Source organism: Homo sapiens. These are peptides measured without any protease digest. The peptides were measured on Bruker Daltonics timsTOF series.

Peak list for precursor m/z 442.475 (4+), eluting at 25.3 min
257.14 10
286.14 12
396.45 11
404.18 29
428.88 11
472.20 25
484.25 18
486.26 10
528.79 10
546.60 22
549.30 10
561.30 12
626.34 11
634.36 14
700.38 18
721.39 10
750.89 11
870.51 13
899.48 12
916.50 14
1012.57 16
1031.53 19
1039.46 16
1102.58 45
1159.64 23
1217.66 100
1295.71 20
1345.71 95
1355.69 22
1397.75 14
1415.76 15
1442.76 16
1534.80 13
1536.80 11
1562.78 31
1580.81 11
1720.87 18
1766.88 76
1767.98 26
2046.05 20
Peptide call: HFHKDWQRRVATW
Estimated probability: 0.90
Calculated monoisotopic mass: 1765.8913 Da
Intensity explained: 37%
Bond coverage: 4 of 12
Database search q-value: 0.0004
Taxon: Homo sapiens
Order not shown by the fragments: H1-H3, K4-D5, Q7-T12
Annotated peaks: 1345.71 -> y10 | 1766.88 -> precursor | 1102.58 -> y8 | 1562.78 -> b12 | 404.18 -> b3-H2O | 916.50 -> y7 | 1534.80 -> a12 | 899.48 -> y7-NH3 | 257.14 -> a2